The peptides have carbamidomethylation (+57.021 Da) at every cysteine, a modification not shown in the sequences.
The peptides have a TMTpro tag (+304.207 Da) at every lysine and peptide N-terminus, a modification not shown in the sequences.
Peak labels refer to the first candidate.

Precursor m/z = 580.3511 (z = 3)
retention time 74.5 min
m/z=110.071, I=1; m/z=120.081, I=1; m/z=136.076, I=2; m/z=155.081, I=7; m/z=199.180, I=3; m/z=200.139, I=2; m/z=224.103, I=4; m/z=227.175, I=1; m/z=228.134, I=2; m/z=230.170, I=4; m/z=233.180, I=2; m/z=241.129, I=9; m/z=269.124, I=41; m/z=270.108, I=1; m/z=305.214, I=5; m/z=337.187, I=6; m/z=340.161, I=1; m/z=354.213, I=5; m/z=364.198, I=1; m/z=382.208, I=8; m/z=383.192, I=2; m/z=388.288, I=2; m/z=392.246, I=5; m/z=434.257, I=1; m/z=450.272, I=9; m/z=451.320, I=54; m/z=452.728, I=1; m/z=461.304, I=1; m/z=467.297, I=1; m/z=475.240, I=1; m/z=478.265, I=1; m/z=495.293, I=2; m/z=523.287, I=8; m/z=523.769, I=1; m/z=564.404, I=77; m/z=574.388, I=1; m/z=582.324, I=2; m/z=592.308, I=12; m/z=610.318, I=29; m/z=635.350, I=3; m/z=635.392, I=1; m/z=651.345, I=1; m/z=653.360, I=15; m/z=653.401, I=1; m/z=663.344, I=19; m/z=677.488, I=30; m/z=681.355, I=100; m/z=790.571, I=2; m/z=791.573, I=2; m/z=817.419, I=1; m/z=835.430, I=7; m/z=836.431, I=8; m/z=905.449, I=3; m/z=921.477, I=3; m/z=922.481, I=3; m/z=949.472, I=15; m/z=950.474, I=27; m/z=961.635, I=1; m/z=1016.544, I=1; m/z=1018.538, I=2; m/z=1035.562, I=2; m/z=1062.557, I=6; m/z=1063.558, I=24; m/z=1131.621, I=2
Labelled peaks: [(451.320, "y1 +K"), (564.404, "y2 +L"), (677.488, "y3 +L"), (790.571, "y4 +L"), (961.635, "y6 +GN"), (392.246, "b1 +S"), (523.287, "b2 +M"), (610.318, "b3 +S"), (681.355, "b4 +A"), (835.430, "b6 +PG"), (949.472, "b7 +N"), (1062.557, "b8 +L"), (592.308, "b3-H2O"), (663.344, "b4-H2O"), (817.419, "b6-H2O"), (495.293, "a2"), (582.324, "a3"), (653.360, "a4"), (921.477, "a7"), (155.081, "internal PG"), (199.180, "internal LL-CO"), (200.139, "internal NL-CO"), (227.175, "internal LL"), (228.134, "internal NL"), (269.124, "internal PGN"), (340.161, "internal APGN"), (382.208, "internal PGNL"), (305.214, "whole tag"), (922.481, "a7 M+1")]
Potential peptides:
* SMSAPGNLLLK (99%)
PTMs: only the fixed ones
Elemental formula: C65[13C]14H137N15[15N]4O21S
Theoretical neutral mass: 1738.0308 Da
Error: +0.4 ppm
Intensity explained: 77%
Bond coverage: 10 of 10
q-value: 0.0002
Protein's organism: Rattus norvegicus
Order not shown by the fragments: none

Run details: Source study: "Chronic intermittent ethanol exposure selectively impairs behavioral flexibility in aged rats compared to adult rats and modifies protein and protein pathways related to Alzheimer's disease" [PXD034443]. Organism of origin: Rattus norvegicus. Conditions of this sample: material: hippocampus; time: young adult (8 weeks old at start); tmt mix: ethanol gavage and water gavage rats; fraction: 17. Digestion enzyme: trypsin. Data acquired on Q Exactive HF.